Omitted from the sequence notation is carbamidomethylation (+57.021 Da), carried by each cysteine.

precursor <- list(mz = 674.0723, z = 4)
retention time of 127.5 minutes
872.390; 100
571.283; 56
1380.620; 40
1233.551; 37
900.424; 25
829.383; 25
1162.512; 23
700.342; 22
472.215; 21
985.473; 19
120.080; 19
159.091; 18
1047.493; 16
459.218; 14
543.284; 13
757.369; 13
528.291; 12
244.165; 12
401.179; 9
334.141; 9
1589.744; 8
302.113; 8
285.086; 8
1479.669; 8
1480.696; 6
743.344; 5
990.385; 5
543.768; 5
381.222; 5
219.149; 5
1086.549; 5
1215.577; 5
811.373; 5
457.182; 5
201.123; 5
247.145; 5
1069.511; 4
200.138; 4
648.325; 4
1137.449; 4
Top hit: REDAVWDLTQVFADFAEGDFHPK [confident]
Molecular formula: C123H173N31O38 | Bonds covered: 18 of 22 | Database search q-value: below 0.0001 | Precursor neutral mass: 2692.260 Da
Ion assignments:
872.390; 100 b7
571.283; 56 b5
1380.620; 40 y12
1233.551; 37 y11
900.424; 25 y8
829.383; 25 y7
1162.512; 23 y10
700.342; 22 y6
472.215; 21 b4
985.473; 19 b8
120.080; 19 F immonium
159.091; 18 W immonium
1047.493; 16 y9
459.218; 14 unknown
543.284; 13 unknown
757.369; 13 b6
528.291; 12 y4
244.165; 12 y2
401.179; 9 b3
334.141; 9 int FAD
1589.744; 8 y14-H2O
302.113; 8 int WD
285.086; 8 unknown
1479.669; 8 y13
1480.696; 6 unknown
743.344; 5 unknown
990.385; 5 unknown
543.768; 5 b9²⁺
381.222; 5 y3
219.149; 5 int VF-CO
1086.549; 5 unknown
1215.577; 5 unknown
811.373; 5 y7-H2O
457.182; 5 int GDFH
201.123; 5 unknown
247.145; 5 int VF
1069.511; 4 b9-NH3
200.138; 4 unknown
648.325; 4 b11-H2O²⁺
1137.449; 4 unknown

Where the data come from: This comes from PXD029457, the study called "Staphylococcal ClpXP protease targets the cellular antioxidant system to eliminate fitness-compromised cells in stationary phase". Taxonomy: Staphylococcus aureus. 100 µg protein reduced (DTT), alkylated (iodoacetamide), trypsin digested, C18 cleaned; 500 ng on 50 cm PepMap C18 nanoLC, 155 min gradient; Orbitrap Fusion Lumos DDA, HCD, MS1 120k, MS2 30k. Proteolytic enzyme: trypsin. Acquired on Orbitrap Fusion Lumos.